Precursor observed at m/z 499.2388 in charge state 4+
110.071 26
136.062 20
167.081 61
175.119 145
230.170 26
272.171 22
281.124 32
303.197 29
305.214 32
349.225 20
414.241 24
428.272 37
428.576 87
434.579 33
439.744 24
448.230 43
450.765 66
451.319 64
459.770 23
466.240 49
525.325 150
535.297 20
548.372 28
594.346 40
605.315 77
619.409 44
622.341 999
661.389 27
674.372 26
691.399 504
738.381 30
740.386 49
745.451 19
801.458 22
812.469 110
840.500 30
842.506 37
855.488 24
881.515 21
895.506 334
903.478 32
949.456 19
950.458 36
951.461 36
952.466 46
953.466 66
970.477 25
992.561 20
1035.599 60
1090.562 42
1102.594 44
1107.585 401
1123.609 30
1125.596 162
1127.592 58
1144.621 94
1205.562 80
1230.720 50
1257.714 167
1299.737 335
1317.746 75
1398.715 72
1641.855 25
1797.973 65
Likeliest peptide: [+304.2071]-VRHDT[+79.9663]PDPS[+79.9663]PPRR, 0.99
Modified residues: a TMTpro tag on the N-terminus, phosphorylation on T5 and phosphorylation on S9; Elemental formula: C72[13C]7H131N25[15N]2O29P2; Share of listed intensity explained: 35%; Backbone bonds with an ion: 6 of 12; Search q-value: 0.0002; Protein match: BUD13 homolog (Bud13, Q8R149); Species: Mus musculus
Assignments:
110.071 26 imm(H)
136.062 20 n/a
167.081 61 n/a
175.119 145 y1
230.170 26 n/a
272.171 22 n/a
281.124 32 n/a
303.197 29 n/a
305.214 32 cleaved tag
349.225 20 b3^2+
414.241 24 n/a
428.272 37 y3
428.576 87 n/a
434.579 33 n/a
439.744 24 n/a
448.230 43 n/a
450.765 66 n/a
451.319 64 n/a
459.770 23 n/a
466.240 49 n/a
525.325 150 y4
535.297 20 n/a
548.372 28 n/a
594.346 40 y5-H3PO4
605.315 77 n/a
619.409 44 n/a
622.341 999 n/a
661.389 27 n/a
674.372 26 n/a
691.399 504 y6-H3PO4
738.381 30 n/a
740.386 49 n/a
745.451 19 n/a
801.458 22 n/a
812.469 110 b4
840.500 30 n/a
842.506 37 n/a
855.488 24 n/a
881.515 21 n/a
895.506 334 b5-H3PO4
903.478 32 y8-H3PO4
949.456 19 n/a
950.458 36 n/a
951.461 36 n/a
952.466 46 n/a
953.466 66 n/a
970.477 25 n/a
992.561 20 b6-H3PO4
1035.599 60 n/a
1090.562 42 n/a
1102.594 44 n/a
1107.585 401 b7-H3PO4
1123.609 30 n/a
1125.596 162 n/a
1127.592 58 n/a
1144.621 94 n/a
1205.562 80 b7
1230.720 50 n/a
1257.714 167 n/a
1299.737 335 n/a
1317.746 75 n/a
1398.715 72 n/a
1641.855 25 n/a
1797.973 65 n/a

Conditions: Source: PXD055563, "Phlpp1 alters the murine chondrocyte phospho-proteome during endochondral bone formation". This sample is of Mus musculus origin. The sample: material: chondrocytes; extract: phosphopeptide enriched (Fe-NTA); fraction: 09. Digestion enzyme: trypsin. The experiment used Orbitrap Fusion Lumos as its mass spectrometer.